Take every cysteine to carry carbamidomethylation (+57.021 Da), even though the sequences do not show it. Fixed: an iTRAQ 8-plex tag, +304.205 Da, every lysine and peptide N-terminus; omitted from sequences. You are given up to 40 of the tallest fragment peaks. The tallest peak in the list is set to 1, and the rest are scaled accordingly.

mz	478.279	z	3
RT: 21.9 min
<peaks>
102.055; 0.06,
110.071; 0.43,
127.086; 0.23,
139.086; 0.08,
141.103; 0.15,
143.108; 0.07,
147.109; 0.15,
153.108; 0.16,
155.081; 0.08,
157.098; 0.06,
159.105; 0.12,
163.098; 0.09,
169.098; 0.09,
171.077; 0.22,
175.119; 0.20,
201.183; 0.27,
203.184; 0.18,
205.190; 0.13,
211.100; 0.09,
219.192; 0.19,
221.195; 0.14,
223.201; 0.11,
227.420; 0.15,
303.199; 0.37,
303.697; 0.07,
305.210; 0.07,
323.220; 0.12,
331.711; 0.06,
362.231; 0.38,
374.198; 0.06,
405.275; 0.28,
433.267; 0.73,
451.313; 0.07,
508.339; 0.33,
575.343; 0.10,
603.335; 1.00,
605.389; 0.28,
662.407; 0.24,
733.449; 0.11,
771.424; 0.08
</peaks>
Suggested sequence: NPSPANPK
Probability: 75%
Precursor neutral mass: 1431.815 Da
Explained peaks: 603.335 -> b3; 662.407 -> y3; 733.449 -> y4; 575.343 -> a3; 771.424 -> b5; 305.210 -> cleaved tag; 451.313 -> y1; 331.711 -> y3++

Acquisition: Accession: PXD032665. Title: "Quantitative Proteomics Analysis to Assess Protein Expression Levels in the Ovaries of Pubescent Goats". Organism: Capra hircus. The sample: strain: Anhui white goat; material: ovary; itraq mix: prepubertal and pubertal ovaries. The proteins were cleaved with trypsin. Instrument used: Q Exactive HF.